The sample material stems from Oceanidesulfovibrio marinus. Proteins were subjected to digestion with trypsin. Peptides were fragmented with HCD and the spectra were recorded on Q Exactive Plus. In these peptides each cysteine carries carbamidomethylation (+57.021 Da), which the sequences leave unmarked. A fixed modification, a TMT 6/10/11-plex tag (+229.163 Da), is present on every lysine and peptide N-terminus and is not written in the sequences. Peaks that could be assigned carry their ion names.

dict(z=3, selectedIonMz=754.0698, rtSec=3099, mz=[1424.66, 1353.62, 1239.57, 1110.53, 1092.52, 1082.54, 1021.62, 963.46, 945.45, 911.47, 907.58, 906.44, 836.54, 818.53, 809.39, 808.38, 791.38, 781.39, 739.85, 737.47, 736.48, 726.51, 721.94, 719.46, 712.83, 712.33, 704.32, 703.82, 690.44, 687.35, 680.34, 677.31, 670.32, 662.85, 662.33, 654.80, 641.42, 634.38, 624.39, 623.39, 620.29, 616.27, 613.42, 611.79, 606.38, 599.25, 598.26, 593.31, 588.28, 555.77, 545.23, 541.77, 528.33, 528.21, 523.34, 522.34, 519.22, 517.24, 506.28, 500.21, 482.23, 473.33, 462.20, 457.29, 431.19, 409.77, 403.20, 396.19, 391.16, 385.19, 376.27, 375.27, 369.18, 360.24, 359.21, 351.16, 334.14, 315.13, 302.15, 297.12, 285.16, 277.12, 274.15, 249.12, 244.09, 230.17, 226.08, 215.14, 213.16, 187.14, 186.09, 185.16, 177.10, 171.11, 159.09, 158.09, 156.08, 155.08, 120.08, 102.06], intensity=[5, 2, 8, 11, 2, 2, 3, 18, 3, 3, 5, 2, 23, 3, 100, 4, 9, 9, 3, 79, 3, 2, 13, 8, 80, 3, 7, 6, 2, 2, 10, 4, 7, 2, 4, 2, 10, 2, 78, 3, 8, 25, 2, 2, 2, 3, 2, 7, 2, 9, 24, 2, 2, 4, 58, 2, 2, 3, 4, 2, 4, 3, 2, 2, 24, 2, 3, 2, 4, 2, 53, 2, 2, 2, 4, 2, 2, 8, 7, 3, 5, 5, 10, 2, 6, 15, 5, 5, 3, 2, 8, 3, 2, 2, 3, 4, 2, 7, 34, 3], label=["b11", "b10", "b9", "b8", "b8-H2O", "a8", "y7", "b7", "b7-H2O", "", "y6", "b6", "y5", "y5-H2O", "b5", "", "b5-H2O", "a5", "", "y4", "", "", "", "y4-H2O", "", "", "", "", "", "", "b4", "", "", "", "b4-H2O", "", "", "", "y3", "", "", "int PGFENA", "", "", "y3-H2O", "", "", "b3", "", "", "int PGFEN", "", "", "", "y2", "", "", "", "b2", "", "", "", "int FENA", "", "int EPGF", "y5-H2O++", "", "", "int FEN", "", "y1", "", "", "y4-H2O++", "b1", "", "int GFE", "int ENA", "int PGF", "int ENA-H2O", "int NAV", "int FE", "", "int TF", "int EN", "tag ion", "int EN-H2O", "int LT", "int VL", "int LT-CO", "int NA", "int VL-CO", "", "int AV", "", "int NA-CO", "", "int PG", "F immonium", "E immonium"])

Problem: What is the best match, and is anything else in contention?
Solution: EFSSEPGFENAVLTFK
Estimated confidence: firm, 99%

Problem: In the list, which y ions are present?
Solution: y1, y2, y3, y4, y5, y6 and y7.

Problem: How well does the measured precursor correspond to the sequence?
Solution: Error +2.1 ppm vs. calculated m/z 754.0682.

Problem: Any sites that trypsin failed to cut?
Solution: No missed cleavages.

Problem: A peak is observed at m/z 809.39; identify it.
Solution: The peak at m/z 809.39 comes from b5, that is, the first 5 residues (EFSSE), charge 1+.